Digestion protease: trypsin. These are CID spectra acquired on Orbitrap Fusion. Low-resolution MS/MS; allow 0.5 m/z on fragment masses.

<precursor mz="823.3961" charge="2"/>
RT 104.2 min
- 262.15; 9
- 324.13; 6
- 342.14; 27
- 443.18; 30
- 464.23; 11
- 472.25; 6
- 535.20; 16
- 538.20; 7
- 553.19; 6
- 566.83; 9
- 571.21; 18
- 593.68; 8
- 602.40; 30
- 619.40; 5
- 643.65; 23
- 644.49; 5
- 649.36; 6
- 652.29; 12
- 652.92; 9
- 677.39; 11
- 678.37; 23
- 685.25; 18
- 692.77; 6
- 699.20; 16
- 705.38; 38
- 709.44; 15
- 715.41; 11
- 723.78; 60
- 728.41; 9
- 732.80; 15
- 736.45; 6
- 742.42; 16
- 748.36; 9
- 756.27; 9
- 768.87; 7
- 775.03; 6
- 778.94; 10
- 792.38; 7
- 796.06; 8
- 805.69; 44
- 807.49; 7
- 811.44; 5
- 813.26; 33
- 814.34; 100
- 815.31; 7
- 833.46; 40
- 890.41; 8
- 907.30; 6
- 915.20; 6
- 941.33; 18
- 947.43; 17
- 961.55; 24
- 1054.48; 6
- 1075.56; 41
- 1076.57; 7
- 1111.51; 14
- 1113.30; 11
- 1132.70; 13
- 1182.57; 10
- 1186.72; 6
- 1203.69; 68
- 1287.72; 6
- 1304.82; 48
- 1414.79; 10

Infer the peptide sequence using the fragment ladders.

For precursor m/z 823.3961 and charge 2+: neutral mass 1644.778 Da.

The y series is read from the C-terminus and starts from water plus a proton (19.018):
y2 342.14: +323.12 = a gap consistent with C(+57.02) + Y, or H + W
y3 443.18: +101.04 = T
y? 571.21: +128.03 = a gap consistent with Q, or A + G
y? 699.20: +127.99 = Q
y? 813.26: +114.06 = N
y? 941.33: +128.07 = Q
y? 1054.48: +113.15 = L/I
y? 1111.51: +57.03 = G
y? 1182.57: +71.06 = A
The gap from the last y ion to the whole peptide (MH+) is 463.21, which corresponds to a gap consistent with A + Y, or F + S, or H + P, or M(+15.99) + S, after taking off the terminal +229.16

b series, reading in from the N-terminus, initial value a proton (1.007):
b2 464.23: +463.22 = a gap consistent with A + Y, or F + S, or H + P, or M(+15.99) + S, after taking off the terminal +229.16
b3 535.20: +70.97 = A
b5 705.38: +170.18 = a gap consistent with A + V, or G + L/I
b6 833.46: +128.08 = Q
b7 947.43: +113.97 = N
b8 1075.56: +128.13 = Q
b9 1132.70: +57.14 = G
b10 1203.69: +70.99 = A
b11 1304.82: +101.13 = T
Beyond the last b ion, up to the whole peptide (MH+, less water): 322.95 = a gap consistent with C(+57.02) + Y, or H + W

Reading, N- to C-terminus: <463.22>AGLQNQGAT<323.12> (unresolved stretches are given as masses). L is written for L/I.

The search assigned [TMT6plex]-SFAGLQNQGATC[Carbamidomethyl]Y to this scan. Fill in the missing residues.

463.22 Da is [TMT6plex]-SF, whose residues add up to 463.263.
323.12 Da is C[Carbamidomethyl]Y, whose residues add up to 323.094.
Its calculated mass is 1644.777 Da, and the precursor gives 1644.778.

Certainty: very strong, 99%
Identified fragments: 324.13 is y2-H2O, 342.14 is y2, 443.18 is y3, 464.23 is b2, 535.20 is b3, 553.19 is y5-H2O, 571.21 is y5, 677.39 is a5, 699.20 is y6, 705.38 is b5, 813.26 is y7, 814.34 is prec-H2O++, 833.46 is b6, 941.33 is y8, 947.43 is b7, 1054.48 is y9, 1075.56 is b8, 1076.57 is b8 isotope, 1111.51 is y10, 1132.70 is b9, 1182.57 is y11, 1186.72 is b10-NH3, 1203.69 is b10, 1287.72 is b11-NH3, 1304.82 is b11